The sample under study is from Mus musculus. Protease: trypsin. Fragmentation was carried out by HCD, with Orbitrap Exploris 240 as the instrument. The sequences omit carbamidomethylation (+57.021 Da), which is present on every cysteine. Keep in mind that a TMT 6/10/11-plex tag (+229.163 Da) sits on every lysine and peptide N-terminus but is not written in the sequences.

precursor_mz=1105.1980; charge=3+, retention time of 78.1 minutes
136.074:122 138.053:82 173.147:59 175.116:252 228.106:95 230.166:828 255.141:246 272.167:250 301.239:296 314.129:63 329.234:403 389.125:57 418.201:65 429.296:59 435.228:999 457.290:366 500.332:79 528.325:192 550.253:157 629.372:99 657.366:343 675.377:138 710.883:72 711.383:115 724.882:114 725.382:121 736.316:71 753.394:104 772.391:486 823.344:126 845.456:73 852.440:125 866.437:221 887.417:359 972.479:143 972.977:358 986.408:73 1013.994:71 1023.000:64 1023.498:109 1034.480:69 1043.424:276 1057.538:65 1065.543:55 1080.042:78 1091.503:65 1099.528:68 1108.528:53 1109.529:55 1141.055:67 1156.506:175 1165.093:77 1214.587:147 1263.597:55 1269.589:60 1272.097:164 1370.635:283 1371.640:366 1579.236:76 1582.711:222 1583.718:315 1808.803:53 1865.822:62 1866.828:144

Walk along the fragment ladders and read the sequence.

A neutral mass of 3312.572 Da follows from the precursor at m/z 1105.1980 with charge 3+.

y fragments, read from the C-terminus, starting with one water and one proton (19.018):
y1 175.116: +156.098 = R
y2 272.167: +97.051 = P
y3 435.228: +163.061 = Y
y4 550.253: +115.025 = D
y? 736.316: +186.063 = a gap that may be W, or A + D, or E + G (this step gives no order)
y? 823.344: +87.028 = S
y? 986.408: +163.064 = Y
y? 1043.424: +57.016 = G
y? 1156.506: +113.082 = L/I
y? 1269.589: +113.083 = L/I
y? 1370.635: +101.046 = T
y? 1582.711: +212.076 = a gap that may be D + P (this step gives no order)
y? 1808.803: +226.092 = a gap that may be E + P (this step gives no order)
y? 1865.822: +57.019 = G
Going from the last y ion to the whole peptide (MH+): 1447.76 = a gap (residues unknown)

Take a proton (1.007) as the start and read the b series from the N-terminus:
b1 329.234: +328.227 = V with the terminal +229.16
b2 457.290: +128.056 = Q
b3 528.325: +71.035 = A
b4 657.366: +129.041 = E
b5 772.391: +115.025 = maybe D
b6 887.417: +115.026 = D
b7 1034.480: +147.063 = F
b8 1091.503: +57.023 = G

Between the cleavages of b 1091.503 and y 1865.822, by the precursor mass: 357.26 = K(+229.16)

What the steps support is VQAE(115.025 Da)DFGKG(226.092 Da)(212.076 Da)TLLGYS(186.063 Da)DYPR; they leave the rest open. L = Leu or Ile.

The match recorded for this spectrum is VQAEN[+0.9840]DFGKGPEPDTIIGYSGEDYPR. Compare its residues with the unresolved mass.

115.025 = N[+0.9840] (calculated 115.027)
226.092 = PE (calculated 226.095)
212.076 = PD (calculated 212.080)
186.063 = GE (calculated 186.064)
Peptide mass: 3312.619 Da (calculated).

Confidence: very high
Peak assignments: 435.228 [y3], 230.166 [tag ion], 772.391 [b5], 329.234 [b1], 457.290 [b2], 1371.640 [y12 13C], 887.417 [b6], 657.366 [b4], 1583.718 [y14 13C], 301.239 [a1], 1370.635 [y12], 1043.424 [y9], 175.116 [y1], 272.167 [y2], 255.141 [y2-NH3], 1582.711 [y14], 866.437 [b12²⁺], 528.325 [b3], 1156.506 [y10], 550.253 [y4], 972.479 [b14²⁺], 823.344 [y7], 136.074 [Imm-Y], 725.382 [b9²⁺ 13C], 724.882 [b9²⁺], 1023.498 [b15²⁺ 13C], 753.394 [b10²⁺], 629.372 [a4], 500.332 [a3], 986.408 [y8], 1013.994 [b15-H2O²⁺], 736.316 [y6], 1034.480 [b7], 1099.528 [precursor-NH3³⁺], 418.201 [y3-NH3], 1091.503 [b8], 1023.000 [b15²⁺], 314.129 [internal-PDT], 1865.822 [y17], 1269.589 [y11], 429.296 [a2], 389.125 [internal-SGED], 1808.803 [y16]